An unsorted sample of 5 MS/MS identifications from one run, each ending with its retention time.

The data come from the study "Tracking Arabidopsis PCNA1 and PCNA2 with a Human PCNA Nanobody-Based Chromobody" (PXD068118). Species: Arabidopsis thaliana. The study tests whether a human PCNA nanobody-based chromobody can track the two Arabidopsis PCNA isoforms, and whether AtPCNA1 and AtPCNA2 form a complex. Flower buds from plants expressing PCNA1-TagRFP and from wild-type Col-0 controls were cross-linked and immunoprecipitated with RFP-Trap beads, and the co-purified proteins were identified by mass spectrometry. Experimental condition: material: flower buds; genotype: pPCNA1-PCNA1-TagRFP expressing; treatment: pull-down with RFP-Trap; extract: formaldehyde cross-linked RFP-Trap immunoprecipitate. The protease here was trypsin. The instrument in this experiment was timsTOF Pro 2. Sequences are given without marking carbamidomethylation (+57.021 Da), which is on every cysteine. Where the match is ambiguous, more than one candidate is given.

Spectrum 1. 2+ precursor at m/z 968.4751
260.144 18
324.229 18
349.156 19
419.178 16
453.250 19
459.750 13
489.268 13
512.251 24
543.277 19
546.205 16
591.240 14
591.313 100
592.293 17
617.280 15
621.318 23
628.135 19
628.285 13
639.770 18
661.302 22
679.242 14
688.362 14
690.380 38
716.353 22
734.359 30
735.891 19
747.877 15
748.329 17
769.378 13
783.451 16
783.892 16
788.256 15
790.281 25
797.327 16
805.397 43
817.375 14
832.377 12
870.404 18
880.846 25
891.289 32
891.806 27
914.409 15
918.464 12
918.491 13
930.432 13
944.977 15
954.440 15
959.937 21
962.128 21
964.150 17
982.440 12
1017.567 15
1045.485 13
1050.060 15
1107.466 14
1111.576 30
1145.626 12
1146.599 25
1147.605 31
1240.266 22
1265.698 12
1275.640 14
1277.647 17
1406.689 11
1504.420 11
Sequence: ELTWMEEVLDVESSLR
How sure: very high
Alternatives: none close
Labelled peaks:
260.144 18 n/a
324.229 18 n/a
349.156 19 n/a
419.178 16 int TWM
453.250 19 n/a
459.750 13 y8^2+
489.268 13 n/a
512.251 24 b4-H2O
543.277 19 n/a
546.205 16 n/a
591.240 14 n/a
591.313 100 y5
592.293 17 n/a
617.280 15 n/a
621.318 23 n/a
628.135 19 n/a
628.285 13 n/a
639.770 18 n/a
661.302 22 b5
679.242 14 n/a
688.362 14 n/a
690.380 38 y6
716.353 22 n/a
734.359 30 n/a
735.891 19 n/a
747.877 15 n/a
748.329 17 n/a
769.378 13 n/a
783.451 16 n/a
783.892 16 n/a
788.256 15 n/a
790.281 25 n/a
797.327 16 n/a
805.397 43 y7
817.375 14 n/a
832.377 12 n/a
870.404 18 n/a
880.846 25 n/a
891.289 32 n/a
891.806 27 n/a
914.409 15 n/a
918.464 12 n/a
918.491 13 y8
930.432 13 n/a
944.977 15 n/a
954.440 15 n/a
959.937 21 n/a
962.128 21 n/a
964.150 17 n/a
982.440 12 n/a
1017.567 15 y9
1045.485 13 n/a
1050.060 15 n/a
1107.466 14 n/a
1111.576 30 n/a
1145.626 12 n/a
1146.599 25 y10
1147.605 31 y10 13C
1240.266 22 n/a
1265.698 12 n/a
1275.640 14 y11
1277.647 17 n/a
1406.689 11 y12
1504.420 11 n/a
tR = 78.9 min

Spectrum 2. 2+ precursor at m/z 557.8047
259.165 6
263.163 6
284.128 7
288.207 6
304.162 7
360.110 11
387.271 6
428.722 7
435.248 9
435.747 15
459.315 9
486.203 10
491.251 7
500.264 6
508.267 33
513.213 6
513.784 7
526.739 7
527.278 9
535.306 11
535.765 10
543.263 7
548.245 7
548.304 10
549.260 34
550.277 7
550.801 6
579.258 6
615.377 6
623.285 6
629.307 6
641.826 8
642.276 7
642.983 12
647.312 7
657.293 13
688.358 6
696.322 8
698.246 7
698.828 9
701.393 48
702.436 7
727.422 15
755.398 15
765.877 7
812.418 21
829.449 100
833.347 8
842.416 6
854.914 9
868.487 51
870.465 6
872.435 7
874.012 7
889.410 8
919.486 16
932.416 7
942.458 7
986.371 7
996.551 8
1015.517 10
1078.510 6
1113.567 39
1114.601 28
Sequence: VWQNEAVLR
How sure: very high
Alternatives: none close
Labelled peaks:
259.165 6 n/a
263.163 6 n/a
284.128 7 n/a
288.207 6 y2
304.162 7 n/a
360.110 11 n/a
387.271 6 y3
428.722 7 n/a
435.248 9 n/a
435.747 15 n/a
459.315 9 n/a
486.203 10 n/a
491.251 7 n/a
500.264 6 n/a
508.267 33 y8^2+
513.213 6 n/a
513.784 7 n/a
526.739 7 n/a
527.278 9 n/a
535.306 11 n/a
535.765 10 n/a
543.263 7 n/a
548.245 7 n/a
548.304 10 n/a
549.260 34 n/a
550.277 7 n/a
550.801 6 n/a
579.258 6 n/a
615.377 6 n/a
623.285 6 n/a
629.307 6 n/a
641.826 8 n/a
642.276 7 n/a
642.983 12 n/a
647.312 7 n/a
657.293 13 b5
688.358 6 n/a
696.322 8 n/a
698.246 7 n/a
698.828 9 n/a
701.393 48 y6
702.436 7 n/a
727.422 15 n/a
755.398 15 n/a
765.877 7 n/a
812.418 21 y7-NH3
829.449 100 y7
833.347 8 n/a
842.416 6 n/a
854.914 9 n/a
868.487 51 n/a
870.465 6 n/a
872.435 7 n/a
874.012 7 n/a
889.410 8 n/a
919.486 16 n/a
932.416 7 n/a
942.458 7 n/a
986.371 7 n/a
996.551 8 n/a
1015.517 10 y8
1078.510 6 n/a
1113.567 39 n/a
1114.601 28 parent
tR = 29.6 min

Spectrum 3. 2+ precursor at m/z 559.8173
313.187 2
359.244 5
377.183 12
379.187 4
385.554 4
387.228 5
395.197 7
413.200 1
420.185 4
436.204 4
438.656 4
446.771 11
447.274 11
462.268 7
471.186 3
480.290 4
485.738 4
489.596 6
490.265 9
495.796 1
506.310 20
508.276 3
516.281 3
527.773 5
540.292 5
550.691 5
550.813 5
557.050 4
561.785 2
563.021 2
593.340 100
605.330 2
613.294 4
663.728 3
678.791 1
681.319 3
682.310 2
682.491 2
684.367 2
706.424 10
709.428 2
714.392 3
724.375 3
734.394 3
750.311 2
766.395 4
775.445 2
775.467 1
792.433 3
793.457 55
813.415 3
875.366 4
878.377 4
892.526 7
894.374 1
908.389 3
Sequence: EPVSLSFALR
How sure: very high
Alternatives: none close
Labelled peaks:
313.187 2 n/a
359.244 5 y3
377.183 12 n/a
379.187 4 n/a
385.554 4 n/a
387.228 5 n/a
395.197 7 b4-H2O
413.200 1 b4
420.185 4 n/a
436.204 4 n/a
438.656 4 n/a
446.771 11 y8^2+
447.274 11 y8^2+ 13C
462.268 7 n/a
471.186 3 n/a
480.290 4 n/a
485.738 4 n/a
489.596 6 n/a
490.265 9 n/a
495.796 1 n/a
506.310 20 y4
508.276 3 b5-H2O
516.281 3 n/a
527.773 5 n/a
540.292 5 n/a
550.691 5 n/a
550.813 5 parent-H2O^2+
557.050 4 n/a
561.785 2 n/a
563.021 2 n/a
593.340 100 y5
605.330 2 n/a
613.294 4 n/a
663.728 3 n/a
678.791 1 n/a
681.319 3 n/a
682.310 2 n/a
682.491 2 n/a
684.367 2 n/a
706.424 10 y6
709.428 2 n/a
714.392 3 n/a
724.375 3 n/a
734.394 3 n/a
750.311 2 n/a
766.395 4 n/a
775.445 2 y7-H2O
775.467 1 n/a
792.433 3 n/a
793.457 55 y7
813.415 3 b8-H2O
875.366 4 n/a
878.377 4 n/a
892.526 7 y8
894.374 1 n/a
908.389 3 n/a
tR = 56.8 min

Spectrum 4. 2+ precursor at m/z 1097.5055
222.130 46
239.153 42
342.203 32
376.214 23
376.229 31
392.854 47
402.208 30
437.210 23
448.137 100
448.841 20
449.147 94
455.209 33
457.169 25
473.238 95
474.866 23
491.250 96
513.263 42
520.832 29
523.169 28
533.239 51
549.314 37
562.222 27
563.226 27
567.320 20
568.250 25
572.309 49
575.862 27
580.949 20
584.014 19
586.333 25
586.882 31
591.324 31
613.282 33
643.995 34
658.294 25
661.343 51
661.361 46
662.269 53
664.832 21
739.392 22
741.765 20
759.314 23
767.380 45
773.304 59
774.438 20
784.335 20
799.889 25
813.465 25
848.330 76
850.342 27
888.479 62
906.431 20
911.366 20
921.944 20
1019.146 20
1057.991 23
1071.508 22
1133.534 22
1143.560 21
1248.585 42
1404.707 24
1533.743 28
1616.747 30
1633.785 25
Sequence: [+42.0106]-M[+15.9949]EEITEGVNNMNLAVDTQK
How sure: very high
Alternatives: none close
Labelled peaks:
222.130 46 n/a
239.153 42 n/a
342.203 32 n/a
376.214 23 y3
376.229 31 n/a
392.854 47 n/a
402.208 30 n/a
437.210 23 n/a
448.137 100 b3
448.841 20 n/a
449.147 94 n/a
455.209 33 n/a
457.169 25 n/a
473.238 95 y4-H2O
474.866 23 n/a
491.250 96 y4
513.263 42 n/a
520.832 29 n/a
523.169 28 n/a
533.239 51 n/a
549.314 37 n/a
562.222 27 n/a
563.226 27 n/a
567.320 20 n/a
568.250 25 n/a
572.309 49 y5-H2O
575.862 27 n/a
580.949 20 n/a
584.014 19 n/a
586.333 25 n/a
586.882 31 n/a
591.324 31 n/a
613.282 33 n/a
643.995 34 n/a
658.294 25 n/a
661.343 51 y6
661.361 46 n/a
662.269 53 b5
664.832 21 y12-H2O^2+
739.392 22 n/a
741.765 20 n/a
759.314 23 n/a
767.380 45 n/a
773.304 59 b6-H2O
774.438 20 y7
784.335 20 b7-CH4SO
799.889 25 n/a
813.465 25 n/a
848.330 76 b7
850.342 27 n/a
888.479 62 y8
906.431 20 n/a
911.366 20 n/a
921.944 20 n/a
1019.146 20 n/a
1057.991 23 n/a
1071.508 22 n/a
1133.534 22 n/a
1143.560 21 n/a
1248.585 42 n/a
1404.707 24 n/a
1533.743 28 n/a
1616.747 30 y15-NH3
1633.785 25 y15
tR = 55.8 min

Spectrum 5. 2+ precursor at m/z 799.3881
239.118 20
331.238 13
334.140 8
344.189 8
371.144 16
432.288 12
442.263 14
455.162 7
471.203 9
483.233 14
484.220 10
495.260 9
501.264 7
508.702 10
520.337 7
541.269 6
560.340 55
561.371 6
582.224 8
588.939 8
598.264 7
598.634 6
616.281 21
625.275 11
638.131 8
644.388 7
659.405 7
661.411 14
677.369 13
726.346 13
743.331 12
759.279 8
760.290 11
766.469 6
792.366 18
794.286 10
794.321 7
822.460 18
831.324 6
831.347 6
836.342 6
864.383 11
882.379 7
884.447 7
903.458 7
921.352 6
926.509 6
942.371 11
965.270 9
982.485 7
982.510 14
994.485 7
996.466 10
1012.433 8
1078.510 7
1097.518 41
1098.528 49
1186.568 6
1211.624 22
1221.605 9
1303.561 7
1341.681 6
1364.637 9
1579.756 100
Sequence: QQMIDCYVQTLAK
How sure: very high
Alternatives: none close
Labelled peaks:
239.118 20 b2-H2O
331.238 13 y3
334.140 8 n/a
344.189 8 n/a
371.144 16 b3-NH3
432.288 12 y4
442.263 14 n/a
455.162 7 n/a
471.203 9 n/a
483.233 14 b4-H2O
484.220 10 b4-NH3
495.260 9 n/a
501.264 7 n/a
508.702 10 n/a
520.337 7 n/a
541.269 6 n/a
560.340 55 y5
561.371 6 n/a
582.224 8 n/a
588.939 8 n/a
598.264 7 b5-H2O
598.634 6 n/a
616.281 21 b5
625.275 11 n/a
638.131 8 n/a
644.388 7 n/a
659.405 7 y6
661.411 14 n/a
677.369 13 n/a
726.346 13 y12-H2O^2+
743.331 12 n/a
759.279 8 b6-NH3
760.290 11 n/a
766.469 6 n/a
792.366 18 n/a
794.286 10 n/a
794.321 7 n/a
822.460 18 y7
831.324 6 n/a
831.347 6 n/a
836.342 6 n/a
864.383 11 n/a
882.379 7 n/a
884.447 7 n/a
903.458 7 n/a
921.352 6 b7-H2O
926.509 6 n/a
942.371 11 n/a
965.270 9 n/a
982.485 7 n/a
982.510 14 y8
994.485 7 n/a
996.466 10 n/a
1012.433 8 n/a
1078.510 7 n/a
1097.518 41 y9
1098.528 49 y9 13C
1186.568 6 n/a
1211.624 22 n/a
1221.605 9 n/a
1303.561 7 n/a
1341.681 6 n/a
1364.637 9 n/a
1579.756 100 n/a
tR = 50.4 min